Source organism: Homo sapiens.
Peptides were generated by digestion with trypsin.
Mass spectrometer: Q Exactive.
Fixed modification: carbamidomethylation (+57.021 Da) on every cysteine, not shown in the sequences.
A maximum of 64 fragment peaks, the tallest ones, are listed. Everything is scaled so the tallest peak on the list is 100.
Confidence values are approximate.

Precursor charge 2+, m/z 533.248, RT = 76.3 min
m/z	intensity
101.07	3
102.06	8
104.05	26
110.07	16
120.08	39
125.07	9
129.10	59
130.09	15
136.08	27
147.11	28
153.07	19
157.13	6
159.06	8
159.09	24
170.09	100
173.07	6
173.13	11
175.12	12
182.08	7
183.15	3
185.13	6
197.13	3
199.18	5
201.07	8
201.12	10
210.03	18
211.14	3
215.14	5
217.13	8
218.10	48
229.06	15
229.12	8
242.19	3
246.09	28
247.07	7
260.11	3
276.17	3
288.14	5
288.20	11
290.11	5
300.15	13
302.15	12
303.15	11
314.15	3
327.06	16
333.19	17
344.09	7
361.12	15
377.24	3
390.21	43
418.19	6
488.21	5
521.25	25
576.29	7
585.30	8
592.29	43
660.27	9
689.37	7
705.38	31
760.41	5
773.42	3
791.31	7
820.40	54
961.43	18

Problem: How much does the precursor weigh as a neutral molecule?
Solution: The value is 1064.481 Da, the product of (m/z − 1.00728) and 2.

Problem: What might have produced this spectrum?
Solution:
- NMDIAMGWK 0.99

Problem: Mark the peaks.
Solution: 147.11 is y1, 333.19 is y2, 390.21 is y3, 521.25 is y4, 592.29 is y5, 705.38 is y6, 820.40 is y7, 246.09 is b2, 361.12 is b3, 129.10 is y1-H2O, 130.09 is y1-NH3, 288.14 is y5-NH3++, 229.06 is b2-NH3, 344.09 is b3-NH3, 218.10 is a2, 157.13 is internal IA-CO, 185.13 is internal IA, 201.12 is internal DI-CO, 229.12 is internal DI, 247.07 is internal MD, 260.11 is internal AMG, 300.15 is internal DIA, 104.05 is immonium M, 159.09 is immonium W